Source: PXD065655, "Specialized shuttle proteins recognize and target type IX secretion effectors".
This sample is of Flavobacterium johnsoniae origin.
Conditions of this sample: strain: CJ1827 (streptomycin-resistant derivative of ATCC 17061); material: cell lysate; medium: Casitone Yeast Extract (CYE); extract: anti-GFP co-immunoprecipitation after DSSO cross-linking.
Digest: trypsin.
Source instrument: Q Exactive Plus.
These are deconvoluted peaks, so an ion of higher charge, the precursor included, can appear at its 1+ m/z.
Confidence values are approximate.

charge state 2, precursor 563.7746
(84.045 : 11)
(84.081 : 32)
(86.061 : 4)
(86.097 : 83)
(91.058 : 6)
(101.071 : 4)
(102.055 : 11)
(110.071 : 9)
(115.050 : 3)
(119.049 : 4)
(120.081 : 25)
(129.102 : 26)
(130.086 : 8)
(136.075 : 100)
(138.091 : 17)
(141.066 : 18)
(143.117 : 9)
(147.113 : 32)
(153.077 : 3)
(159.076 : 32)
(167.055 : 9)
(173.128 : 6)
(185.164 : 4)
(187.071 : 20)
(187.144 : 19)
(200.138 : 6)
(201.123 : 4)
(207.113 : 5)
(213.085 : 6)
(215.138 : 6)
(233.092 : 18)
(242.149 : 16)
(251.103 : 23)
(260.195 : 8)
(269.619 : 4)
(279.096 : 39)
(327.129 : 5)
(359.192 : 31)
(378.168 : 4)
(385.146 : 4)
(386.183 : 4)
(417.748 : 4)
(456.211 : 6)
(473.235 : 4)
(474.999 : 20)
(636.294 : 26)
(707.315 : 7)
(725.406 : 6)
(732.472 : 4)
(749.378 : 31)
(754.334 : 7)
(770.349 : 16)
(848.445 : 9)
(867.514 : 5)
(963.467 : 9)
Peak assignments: y1 147.11, y3 359.19, y4 473.24, y5 636.29, y6 749.38, y7 848.45, y8 963.47, b2 279.10, b3 378.17, y1-H2O 129.10, y1-NH3 130.09, y4-NH3 456.21, a2 251.10, int(PD) 213.09, int(NPD) 327.13, imm K-NH3 84.08, imm L/I 86.10, imm Y 136.08
Candidates, best first:
#1 YDVLYNPDK [99%]
Molecular formula: C52H75N11O17
Theoretical neutral mass: 1125.5342 Da
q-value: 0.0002
Neutral mass: 1125.535 Da
Residues the ladder does not order: P7-D8